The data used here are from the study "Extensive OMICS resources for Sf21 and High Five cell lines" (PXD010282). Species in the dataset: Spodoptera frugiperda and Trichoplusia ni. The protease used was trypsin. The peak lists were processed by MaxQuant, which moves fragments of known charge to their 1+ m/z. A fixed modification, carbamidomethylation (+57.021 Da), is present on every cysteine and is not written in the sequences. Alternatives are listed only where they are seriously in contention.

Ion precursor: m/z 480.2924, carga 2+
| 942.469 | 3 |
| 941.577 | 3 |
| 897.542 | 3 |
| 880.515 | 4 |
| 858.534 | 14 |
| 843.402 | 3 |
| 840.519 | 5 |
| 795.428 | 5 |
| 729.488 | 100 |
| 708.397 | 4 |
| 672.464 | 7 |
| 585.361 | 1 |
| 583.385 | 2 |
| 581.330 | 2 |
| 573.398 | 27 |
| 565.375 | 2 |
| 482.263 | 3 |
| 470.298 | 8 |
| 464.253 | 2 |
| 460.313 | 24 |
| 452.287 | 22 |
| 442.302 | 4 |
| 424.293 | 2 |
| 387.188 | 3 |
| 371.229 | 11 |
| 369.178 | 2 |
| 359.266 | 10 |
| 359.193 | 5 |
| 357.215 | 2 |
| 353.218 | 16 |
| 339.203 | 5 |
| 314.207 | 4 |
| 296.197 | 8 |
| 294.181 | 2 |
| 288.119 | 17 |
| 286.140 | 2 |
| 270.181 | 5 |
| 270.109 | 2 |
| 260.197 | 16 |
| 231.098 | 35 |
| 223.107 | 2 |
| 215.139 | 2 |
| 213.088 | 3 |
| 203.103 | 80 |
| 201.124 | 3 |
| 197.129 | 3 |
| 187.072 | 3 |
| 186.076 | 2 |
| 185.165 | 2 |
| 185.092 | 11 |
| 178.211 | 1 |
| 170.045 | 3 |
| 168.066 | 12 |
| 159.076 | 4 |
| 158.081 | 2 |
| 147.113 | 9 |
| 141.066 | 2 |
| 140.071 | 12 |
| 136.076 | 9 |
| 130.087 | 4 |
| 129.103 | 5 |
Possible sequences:
  TEGVITVLK (prob. 0.99)
Modifications: none | Chemical formula: C43H78N10O14 | Theoretical neutral mass: 958.5699 Da | Share of listed intensity explained: 74% | Bonds covered: 8 of 8 | Neutral mass: 958.570 Da
Ion assignments: y1 = 147.11, y2 = 260.20, y3 = 359.27, y4 = 460.31, y5 = 573.40, y6 = 672.46, y7 = 729.49, y8 = 858.53, b2 = 231.10, b3 = 288.12, b4 = 387.19, y1-H2O = 129.10, y1-NH3 = 130.09, y4-H2O = 442.30, y8-H2O = 840.52, b2-H2O = 213.09, b3-H2O = 270.11, b4-H2O = 369.18, b5-H2O = 482.26, a2 = 203.10, a4 = 359.19, EG-CO internal = 159.08, EG internal = 187.07, IT-H2O internal = 197.13, TV internal = 201.12, IT internal = 215.14, GVI internal = 270.18, EGV internal = 286.14, VIT-H2O internal = 296.20, VIT internal = 314.21, GVIT internal = 371.23